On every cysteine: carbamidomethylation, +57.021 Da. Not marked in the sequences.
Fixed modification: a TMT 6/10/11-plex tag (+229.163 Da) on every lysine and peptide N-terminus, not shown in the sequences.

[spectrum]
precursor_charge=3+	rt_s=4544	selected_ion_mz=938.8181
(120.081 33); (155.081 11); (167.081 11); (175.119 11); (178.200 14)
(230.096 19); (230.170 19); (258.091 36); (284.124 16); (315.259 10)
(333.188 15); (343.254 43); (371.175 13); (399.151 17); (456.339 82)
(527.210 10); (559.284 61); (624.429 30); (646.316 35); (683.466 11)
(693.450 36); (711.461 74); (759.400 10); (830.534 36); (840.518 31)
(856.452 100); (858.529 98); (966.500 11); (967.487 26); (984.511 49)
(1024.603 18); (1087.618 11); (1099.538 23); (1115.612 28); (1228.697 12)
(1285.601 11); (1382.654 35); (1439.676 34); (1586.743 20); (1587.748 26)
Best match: LLPASFPCIFGPGEDQPLSPEASR
Assignment confidence: 99%
Chemical formula: C124[13C]4H197N30[15N]O38S; Calculated monoisotopic mass: 2813.4261 Da; Explained intensity: 96%; Cleavages seen: 18 of 23; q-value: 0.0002; Source protein: 5-oxoprolinase (Oplah, Q8K010); Position in protein: 401-424; Protein's organism: Mus musculus; Precursor neutral mass: 2813.432 Da; Stretches of unproven order: P3-A4, P7-C8, G13-E14, P20-E21, A22-S23
Fragment annotation:
120.081: immonium F
155.081: int GP
175.119: y(1)
230.096: int PC-28
230.170: intact tag
258.091: int PC
284.124: int PGE
315.259: a(1)
333.188: y(3)
343.254: b(1)
371.175: int PCI
399.151: int PGED
456.339: b(2)
527.210: int PGEDQ
559.284: y(5)
624.429: b(4)
646.316: y(6)
683.466: a(5)
693.450: b(5)-18
711.461: b(5)
759.400: y(7)
830.534: a(6)
840.518: b(6)-18
856.452: y(8)
858.529: b(6)
966.500: y(9)-18
967.487: y(9)-17
984.511: y(9)
1087.618: a(8)
1099.538: y(10)
1115.612: b(8)
1228.697: b(9)
1285.601: y(12)
1382.654: y(13)
1439.676: y(14)
1586.743: y(15)
1587.748: y(15) iso1

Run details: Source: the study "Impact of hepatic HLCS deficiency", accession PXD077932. Sample source (organism): Mus musculus. Recorded for this sample: run type: fraction series; material: liver; genotype: Hlcs floxed; time: 24 h fasted; tmt mix: eGFP-injected control and iCre-injected Hlcs liver knockout; fraction: 12. The proteins were cleaved with trypsin. Which instrument and fragmentation? Orbitrap Fusion Lumos and HCD.